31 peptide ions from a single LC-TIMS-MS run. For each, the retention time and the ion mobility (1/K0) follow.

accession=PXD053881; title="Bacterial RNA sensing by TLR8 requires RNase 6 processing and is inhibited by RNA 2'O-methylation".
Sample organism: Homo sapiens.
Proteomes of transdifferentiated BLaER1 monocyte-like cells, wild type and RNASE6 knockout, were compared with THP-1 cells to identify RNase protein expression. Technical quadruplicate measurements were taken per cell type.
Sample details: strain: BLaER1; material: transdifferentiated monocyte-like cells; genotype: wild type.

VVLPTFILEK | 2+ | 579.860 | 78.9 min | 0.902
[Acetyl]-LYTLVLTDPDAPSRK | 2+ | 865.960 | 70.4 min | 1.140
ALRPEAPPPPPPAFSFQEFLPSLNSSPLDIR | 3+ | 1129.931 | 90.9 min | 1.105
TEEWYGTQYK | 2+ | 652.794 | 32.4 min | 0.927
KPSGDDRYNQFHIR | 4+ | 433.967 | 15.4 min | 0.738
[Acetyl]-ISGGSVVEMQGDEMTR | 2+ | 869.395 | 55.0 min | 1.044
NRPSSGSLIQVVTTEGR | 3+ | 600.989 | 47.1 min | 0.816
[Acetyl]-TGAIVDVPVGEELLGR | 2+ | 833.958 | 84.3 min | 1.059
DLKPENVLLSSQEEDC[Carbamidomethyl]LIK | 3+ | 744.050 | 72.0 min | 0.900
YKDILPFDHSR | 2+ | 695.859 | 36.8 min | 0.965
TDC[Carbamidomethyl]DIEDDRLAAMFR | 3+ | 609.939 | 66.5 min | 0.830
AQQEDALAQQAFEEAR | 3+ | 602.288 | 54.1 min | 0.872
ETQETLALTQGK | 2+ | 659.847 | 26.6 min | 0.960
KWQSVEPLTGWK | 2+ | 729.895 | 52.3 min | 0.991
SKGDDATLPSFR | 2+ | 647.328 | 28.9 min | 0.932
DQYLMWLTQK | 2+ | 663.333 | 76.3 min | 0.948
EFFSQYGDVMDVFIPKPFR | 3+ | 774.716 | 90.8 min | 0.984
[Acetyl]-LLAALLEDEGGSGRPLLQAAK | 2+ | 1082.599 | 87.6 min | 1.298
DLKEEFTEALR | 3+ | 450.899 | 65.2 min | 0.741
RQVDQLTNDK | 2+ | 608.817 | 7.3 min | 0.908
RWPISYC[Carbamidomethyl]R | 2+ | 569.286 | 31.2 min | 0.892
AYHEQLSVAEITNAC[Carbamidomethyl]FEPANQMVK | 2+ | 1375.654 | 71.5 min | 1.434
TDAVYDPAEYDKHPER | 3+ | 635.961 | 24.4 min | 0.888
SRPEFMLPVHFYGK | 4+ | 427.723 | 64.5 min | 0.783
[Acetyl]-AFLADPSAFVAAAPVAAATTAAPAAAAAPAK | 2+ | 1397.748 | 88.8 min | 1.486
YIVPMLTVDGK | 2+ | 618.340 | 70.2 min | 0.914
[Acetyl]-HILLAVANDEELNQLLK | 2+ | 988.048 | 86.9 min | 1.182
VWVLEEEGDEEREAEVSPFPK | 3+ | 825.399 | 71.1 min | 0.924
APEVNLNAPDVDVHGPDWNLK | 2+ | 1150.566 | 70.1 min | 1.229
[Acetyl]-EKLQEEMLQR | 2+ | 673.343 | 36.7 min | 0.964
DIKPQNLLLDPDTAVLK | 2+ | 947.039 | 76.4 min | 1.134